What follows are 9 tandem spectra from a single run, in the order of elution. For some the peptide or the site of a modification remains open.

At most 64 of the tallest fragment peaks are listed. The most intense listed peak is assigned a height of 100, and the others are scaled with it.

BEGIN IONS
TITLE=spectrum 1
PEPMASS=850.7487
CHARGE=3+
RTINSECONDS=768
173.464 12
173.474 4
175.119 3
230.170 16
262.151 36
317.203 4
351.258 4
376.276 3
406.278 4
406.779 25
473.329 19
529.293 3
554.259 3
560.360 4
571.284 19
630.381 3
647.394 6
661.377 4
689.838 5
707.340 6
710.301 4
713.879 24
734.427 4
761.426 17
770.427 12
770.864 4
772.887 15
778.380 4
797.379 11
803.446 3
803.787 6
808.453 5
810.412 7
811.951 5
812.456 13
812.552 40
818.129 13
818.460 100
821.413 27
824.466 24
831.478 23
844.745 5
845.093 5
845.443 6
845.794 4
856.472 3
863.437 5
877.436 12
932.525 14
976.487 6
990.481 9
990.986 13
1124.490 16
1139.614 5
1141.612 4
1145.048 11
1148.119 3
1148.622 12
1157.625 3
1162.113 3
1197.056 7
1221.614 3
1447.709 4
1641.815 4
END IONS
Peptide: [TMT6plex]-SSSSEASSGN[Deamidated]SQGK[TMT6plex]PEPPDSR
Confidence: 90%
Runners-up: nothing close
Modifications: a TMT 6/10/11-plex tag on the N-terminus, deamidation on N10 and a TMT 6/10/11-plex tag on K14; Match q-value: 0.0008; From protein: Lon protease homolog, mitochondrial (PIM1, G0S8D7); Organism: Chaetomium thermophilum
Interpreted peaks: 262.15 y2 | 713.88 y11++ | 571.28 y5 | 230.17 whole tag | 1124.49 b10 | 990.99 b16++ 13C | 877.44 b14++ | 797.38 y7 | 1145.05 b19++ | 990.48 b16++ | 707.34 b5 | 844.75 prec-H2O+++ | 778.38 b6 | 317.20 b1 | 554.26 y5-NH3 | 175.12 y1 | 630.38 internal-SQGK[TMT6plex]

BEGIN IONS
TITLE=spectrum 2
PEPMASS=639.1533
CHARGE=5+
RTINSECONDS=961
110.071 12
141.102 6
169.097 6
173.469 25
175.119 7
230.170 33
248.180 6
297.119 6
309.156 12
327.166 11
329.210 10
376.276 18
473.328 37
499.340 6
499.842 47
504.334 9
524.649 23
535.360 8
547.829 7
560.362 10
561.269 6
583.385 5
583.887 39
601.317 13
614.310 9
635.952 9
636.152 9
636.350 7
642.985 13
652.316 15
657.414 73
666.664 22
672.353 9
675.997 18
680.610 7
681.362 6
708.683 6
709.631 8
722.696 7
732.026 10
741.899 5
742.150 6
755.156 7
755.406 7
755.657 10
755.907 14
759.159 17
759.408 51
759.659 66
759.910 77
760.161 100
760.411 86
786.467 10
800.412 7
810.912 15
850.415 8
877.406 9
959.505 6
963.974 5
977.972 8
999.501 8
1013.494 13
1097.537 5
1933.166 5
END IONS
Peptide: unassigned

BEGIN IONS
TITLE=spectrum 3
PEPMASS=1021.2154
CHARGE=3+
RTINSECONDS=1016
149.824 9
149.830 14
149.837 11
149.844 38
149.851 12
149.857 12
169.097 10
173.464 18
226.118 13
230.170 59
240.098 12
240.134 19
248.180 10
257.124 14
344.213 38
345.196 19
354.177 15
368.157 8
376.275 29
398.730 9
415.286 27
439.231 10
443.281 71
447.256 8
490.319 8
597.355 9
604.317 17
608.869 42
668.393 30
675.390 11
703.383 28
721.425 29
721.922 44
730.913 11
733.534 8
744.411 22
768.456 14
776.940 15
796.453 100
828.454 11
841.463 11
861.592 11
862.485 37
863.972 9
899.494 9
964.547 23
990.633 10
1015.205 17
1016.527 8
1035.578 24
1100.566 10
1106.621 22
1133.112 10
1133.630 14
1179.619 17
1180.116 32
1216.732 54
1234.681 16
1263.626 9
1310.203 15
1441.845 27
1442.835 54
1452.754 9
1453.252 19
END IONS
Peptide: [TMT6plex]-NVPGAQPAAAQQQQPQ[Deamidated]PEEQK[TMT6plex]K[TMT6plex] at M+1
Confidence: 30%
Runners-up: [TMT6plex]-NVPGAQPAAAQQQQ[Deamidated]PQPEEQK[TMT6plex]K[TMT6plex] at M+1 - 20%; [TMT6plex]-NVPGAQPAAAQQQQ[Deamidated]PQ[Deamidated]PEEQK[TMT6plex]K[TMT6plex] - 15%; [TMT6plex]-NVPGAQPAAAQQQ[Deamidated]QPQ[Deamidated]PEEQK[TMT6plex]K[TMT6plex] - 5%
Interpreted peaks, taking the likeliest candidate: 796.45 b6 | 443.28 b2 | 230.17 whole tag | 1216.73 y6 | 1442.84 y8 | 721.92 y8++ | 608.87 y6++ | 344.21 b1 | 668.39 b5 | 376.28 y1 | 415.29 a2 | 1035.58 b9 | 964.55 b8 | 1106.62 b10 | 744.41 internal-EEQK[TMT6plex] | 240.13 internal-PAA | 1234.68 b11 | 776.94 y9-H2O++ | 354.18 internal-QQP | 257.12 internal-QQ | 768.46 a6 | 226.12 internal-QP | 841.46 y10-NH3++ | 861.59 y3 | 1133.11 y16++ | 169.10 internal-PA | 990.63 y4 | 439.23 internal-PAAAQ | 597.36 b4 | 733.53 y2

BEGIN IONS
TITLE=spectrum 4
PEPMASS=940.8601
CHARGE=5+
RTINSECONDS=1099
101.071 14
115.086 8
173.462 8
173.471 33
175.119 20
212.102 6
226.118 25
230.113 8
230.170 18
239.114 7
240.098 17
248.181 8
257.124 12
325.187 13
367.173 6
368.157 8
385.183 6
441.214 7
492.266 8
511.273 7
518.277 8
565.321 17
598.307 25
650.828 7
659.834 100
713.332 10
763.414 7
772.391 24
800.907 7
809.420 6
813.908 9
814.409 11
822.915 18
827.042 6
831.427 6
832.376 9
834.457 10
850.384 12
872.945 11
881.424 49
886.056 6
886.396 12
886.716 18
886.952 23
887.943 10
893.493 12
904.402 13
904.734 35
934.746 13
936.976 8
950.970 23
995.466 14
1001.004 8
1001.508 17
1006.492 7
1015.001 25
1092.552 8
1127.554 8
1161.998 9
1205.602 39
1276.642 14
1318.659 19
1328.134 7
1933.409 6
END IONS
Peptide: [TMT6plex]-FDTSAQRPADPQTQQQPQVQQQQSNTQQAPLNPADSHAQR at M+1
Confidence: 40%
Runners-up: [TMT6plex]-FDTSAQRPADPQTQQQPQVQQQQSN[Deamidated]TQQAPLNPADSHAQR - 15%; [TMT6plex]-FDTSAQRPADPQTQQQPQVQQQQSNTQQ[Deamidated]APLNPADSHAQR - 5%; [TMT6plex]-FDTSAQRPADPQTQQQPQVQQQ[Deamidated]QSNTQQAPLNPADSHAQR - 5%
A deamidated peptide is hard to tell from a heavier isotope of the unmodified one.
Interpreted peaks, taking the likeliest candidate: 659.83 b10++ | 881.42 y8 | 1205.60 y11 | 598.31 y5 | 226.12 internal-PQ | 1015.00 b16++ | 772.39 b12++ | 886.95 b14++ | 950.97 b15++ | 175.12 y1 | 1318.66 b10 | 822.92 b13++ | 230.17 whole tag | 565.32 a3 | 1276.64 y12 | 995.47 y9 | 101.07 immonium Q | 325.19 internal-PQV | 257.12 internal-QQ | 814.41 b13-NH3++ | 713.33 y6 | 813.91 b13-H2O++ | 492.27 b2 | 230.11 internal-QT | 1127.55 b18++ | 518.28 b7++ | 650.83 b10-H2O++ | 441.21 y8++ | 511.27 y4 | 1006.49 b16-NH3++ | 212.10 internal-NP | 385.18 internal-QQQ

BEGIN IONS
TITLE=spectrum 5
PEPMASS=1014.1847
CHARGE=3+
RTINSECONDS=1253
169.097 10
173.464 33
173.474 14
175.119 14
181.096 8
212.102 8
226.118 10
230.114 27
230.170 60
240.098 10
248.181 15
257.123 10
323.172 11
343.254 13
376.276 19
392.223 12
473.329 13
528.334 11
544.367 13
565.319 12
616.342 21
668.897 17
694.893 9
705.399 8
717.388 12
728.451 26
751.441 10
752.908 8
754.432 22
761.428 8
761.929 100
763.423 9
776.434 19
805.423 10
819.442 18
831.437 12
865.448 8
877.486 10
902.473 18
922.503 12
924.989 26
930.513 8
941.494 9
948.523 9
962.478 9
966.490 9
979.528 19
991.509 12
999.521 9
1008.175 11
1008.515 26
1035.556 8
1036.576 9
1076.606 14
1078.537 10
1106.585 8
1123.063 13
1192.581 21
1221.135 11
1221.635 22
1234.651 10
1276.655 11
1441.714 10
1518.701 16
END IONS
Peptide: [TMT6plex]-LSGGSSSWSNPNN[Deamidated]GEK[TMT6plex]GPSSTSSK[TMT6plex]
Confidence: 85%
Runners-up: nothing close
Modifications: a TMT 6/10/11-plex tag on the N-terminus, deamidation on N13, a TMT 6/10/11-plex tag on K16 and a TMT 6/10/11-plex tag on K24; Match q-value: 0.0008; From protein: Peroxisomal membrane protein PEX14 (CTHT_0043690, G0S8W7); Organism: Chaetomium thermophilum
Interpreted peaks: 761.93 y11++ | 230.17 whole tag | 924.99 y14++ | 1008.52 prec-NH3+++ | 1192.58 b10 | 376.28 y1 | 979.53 y8 | 819.44 y12++ | 668.90 y9++ | 1518.70 b13 | 343.25 b1 | 922.50 y7 | 991.51 b8 | 1008.18 prec-H2O+++ | 805.42 b7 | 1078.54 b9

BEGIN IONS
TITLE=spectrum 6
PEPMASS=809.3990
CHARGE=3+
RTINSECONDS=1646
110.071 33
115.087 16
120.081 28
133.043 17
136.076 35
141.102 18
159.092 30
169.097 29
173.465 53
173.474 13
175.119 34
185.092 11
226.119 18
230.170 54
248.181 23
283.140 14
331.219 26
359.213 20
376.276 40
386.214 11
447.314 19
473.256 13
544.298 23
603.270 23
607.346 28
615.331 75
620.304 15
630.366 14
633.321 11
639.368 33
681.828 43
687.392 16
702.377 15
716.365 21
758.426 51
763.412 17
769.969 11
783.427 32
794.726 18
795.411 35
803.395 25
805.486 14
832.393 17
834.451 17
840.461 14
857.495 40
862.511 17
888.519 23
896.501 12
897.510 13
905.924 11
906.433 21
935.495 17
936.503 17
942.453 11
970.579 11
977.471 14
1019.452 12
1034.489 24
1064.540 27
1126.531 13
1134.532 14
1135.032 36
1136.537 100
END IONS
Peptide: [TMT6plex]-ENAAPAINTNDETAFPSLGSR with a sodium ion in place of a proton (+21.982 Da); the site is not settled
Confidence: 90%
Runners-up: nothing close
From protein: Hyaluronan/mRNA-binding protein domain-containing protein (CTHT_0022330, G0S428); Organism: Chaetomium thermophilum
Interpreted peaks: 615.33 b4 | 230.17 whole tag | 175.12 y1 | 783.43 b6 | 120.08 immonium F | 1064.54 y10 | 331.22 a1 | 803.40 prec-H2O+++ | 1034.49 y20++ | 544.30 b3 | 906.43 y17++ | 359.21 b1 | 763.41 y7 | 936.50 y9 13C | 935.50 y9 | 834.45 y8 | 977.47 y19++ | 897.51 b7 13C | 473.26 b2 | 896.50 b7

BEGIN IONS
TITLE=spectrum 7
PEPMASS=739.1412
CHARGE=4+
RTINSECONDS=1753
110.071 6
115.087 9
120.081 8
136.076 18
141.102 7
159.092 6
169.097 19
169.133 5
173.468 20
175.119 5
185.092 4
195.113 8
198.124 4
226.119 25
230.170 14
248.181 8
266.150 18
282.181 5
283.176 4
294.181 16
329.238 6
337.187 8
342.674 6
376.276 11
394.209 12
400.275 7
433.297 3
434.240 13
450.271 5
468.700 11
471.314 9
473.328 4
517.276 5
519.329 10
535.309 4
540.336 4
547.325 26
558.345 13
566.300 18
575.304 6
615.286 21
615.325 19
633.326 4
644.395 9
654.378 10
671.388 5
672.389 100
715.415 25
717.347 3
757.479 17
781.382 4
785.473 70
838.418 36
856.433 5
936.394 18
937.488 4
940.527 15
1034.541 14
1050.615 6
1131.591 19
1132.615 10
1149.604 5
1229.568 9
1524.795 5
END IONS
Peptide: [TMT6plex]-VAASNIPPAPAIPAPQPPVPGS[Phospho]PSQQR
Confidence: 98%
Runners-up: nothing close
Modifications: a TMT 6/10/11-plex tag on the N-terminus and phosphorylation on S22; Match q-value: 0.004; From protein: Class E vacuolar protein-sorting machinery protein HSE1 (CTHT_0042300, G0SAH4); Organism: Chaetomium thermophilum
Interpreted peaks: 672.39 b5 | 785.47 b6 | 838.42 y8-H3PO4 | 547.33 internal-PPAPAI | 226.12 internal-PQ | 615.29 y11++ | 615.33 y5 | 169.10 internal-PA | 1131.59 y11-H3PO4 | 566.30 y11-H3PO4++ | 266.15 internal-PPA | 936.39 y8 | 757.48 a6 | 294.18 internal-PPV | 230.17 whole tag | 1034.54 y10-H3PO4 | 558.35 b4 | 434.24 internal-PPAPA | 394.21 internal-PAPQ | 468.70 y8++ | 654.38 b5-H2O | 471.31 b3 | 644.40 a5 | 1229.57 y11 | 195.11 internal-PP | 337.19 internal-PAPA | 141.10 internal-PA-CO | 400.28 b2 | 1050.62 b9 | 342.67 y6-H3PO4++ | 329.24 b1 | 450.27 internal-PAPAI | 282.18 internal-PAI | 175.12 y1 | 1524.80 y15-H3PO4 | 185.09 internal-PS | 540.34 b4-H2O | 937.49 y9-H3PO4 | 198.12 internal-PQ-CO

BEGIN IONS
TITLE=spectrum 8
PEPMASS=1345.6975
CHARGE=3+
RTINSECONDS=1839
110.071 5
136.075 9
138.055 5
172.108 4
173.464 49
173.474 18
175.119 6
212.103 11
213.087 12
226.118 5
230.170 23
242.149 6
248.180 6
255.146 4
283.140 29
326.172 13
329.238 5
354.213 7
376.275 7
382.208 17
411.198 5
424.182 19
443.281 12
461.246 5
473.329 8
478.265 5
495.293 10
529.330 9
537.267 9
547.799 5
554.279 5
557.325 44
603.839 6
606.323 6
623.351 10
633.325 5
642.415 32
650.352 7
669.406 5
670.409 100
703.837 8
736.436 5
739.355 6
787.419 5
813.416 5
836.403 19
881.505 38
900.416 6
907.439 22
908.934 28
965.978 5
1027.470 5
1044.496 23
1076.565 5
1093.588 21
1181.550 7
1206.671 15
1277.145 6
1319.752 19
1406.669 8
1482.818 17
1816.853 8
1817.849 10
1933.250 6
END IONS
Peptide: [TMT6plex]-VNNIPNPDLIYPGQ[Deamidated]VLQIPGGQAPQHHAGGNFGASAR
Confidence: 35%
Runners-up: [TMT6plex]-VNNIPNPDLIYPGQVLQ[Deamidated]IPGGQAPQHHAGGNFGASAR - 30%; [TMT6plex]-VNNIPNPDLIYPGQVLQIPGGQAPQHHAGGNFGASAR at M+1 - 20%
A deamidated peptide is hard to tell from a heavier isotope of the unmodified one.
From protein: LysM domain-containing protein (CTHT_0025200, G0S5W8); Organism: Chaetomium thermophilum
Interpreted peaks, taking the likeliest candidate: 670.41 b4 | 557.33 b3 | 881.51 b6 | 642.42 a4 | 908.93 y19++ | 230.17 whole tag | 1044.50 y11 | 907.44 y10 | 1093.59 b8 | 836.40 y9 | 424.18 internal-PNPD | 1319.75 b10 | 1482.82 b11 | 1206.67 b9 | 326.17 internal-PDL | 443.28 b2 | 213.09 internal-PD | 212.10 internal-PN | 1817.85 y19 13C | 537.27 internal-PNPDL | 529.33 a3 | 136.08 immonium Y | 1406.67 y14 | 1816.85 y19 | 703.84 y14++ | 1181.55 y12 | 650.35 internal-PNPDLI | 175.12 y1 | 242.15 internal-LQ | 1277.15 y26++ | 739.36 y15++ | 900.42 y19-NH3++ | 329.24 b1 | 461.25 y5 | 1076.57 b8-NH3 | 1027.47 y11-NH3 | 110.07 immonium H | 411.20 internal-PGGQA | 226.12 internal-PQ

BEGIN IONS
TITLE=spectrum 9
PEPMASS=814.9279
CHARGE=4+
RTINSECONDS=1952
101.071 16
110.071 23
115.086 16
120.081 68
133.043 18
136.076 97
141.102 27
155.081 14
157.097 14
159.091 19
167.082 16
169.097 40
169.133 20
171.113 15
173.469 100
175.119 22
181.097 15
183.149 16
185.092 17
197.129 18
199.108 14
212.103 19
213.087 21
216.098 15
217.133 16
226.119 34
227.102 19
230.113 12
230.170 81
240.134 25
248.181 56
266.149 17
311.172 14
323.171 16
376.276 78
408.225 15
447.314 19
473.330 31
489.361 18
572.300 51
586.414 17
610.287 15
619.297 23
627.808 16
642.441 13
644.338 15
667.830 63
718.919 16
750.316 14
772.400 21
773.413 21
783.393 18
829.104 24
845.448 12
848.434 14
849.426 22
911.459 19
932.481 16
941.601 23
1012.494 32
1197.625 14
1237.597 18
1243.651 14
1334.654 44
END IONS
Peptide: [TMT6plex]-NNNPNQNQTLQSILIPPQYGGLSMTQR at M+1
Confidence: 90%
Runners-up: nothing close
Modifications: a TMT 6/10/11-plex tag on the N-terminus; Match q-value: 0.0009; From protein: ubiquitinyl hydrolase 1 (CTHT_0061210, G0SF90); Organism: Chaetomium thermophilum
Interpreted peaks: 136.08 immonium Y | 230.17 whole tag | 667.83 y12++ | 572.30 b3 | 1334.65 y12 | 1012.49 y9 | 619.30 y11++ | 849.43 y8 | 175.12 y1 | 772.40 y14-NH3++ | 911.46 b6 | 783.39 b5 | 1237.60 y11 | 101.07 immonium Q | 323.17 internal-PPQ

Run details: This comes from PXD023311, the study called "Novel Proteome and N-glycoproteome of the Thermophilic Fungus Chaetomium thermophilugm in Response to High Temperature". The sample analysed here came from Thermochaetoides thermophila. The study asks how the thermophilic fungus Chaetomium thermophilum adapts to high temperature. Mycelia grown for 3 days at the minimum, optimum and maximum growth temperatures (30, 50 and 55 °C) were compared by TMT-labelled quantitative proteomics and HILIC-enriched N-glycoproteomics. Digestion enzyme: trypsin. Acquisition details: instrument Q Exactive Plus, fragmentation HCD.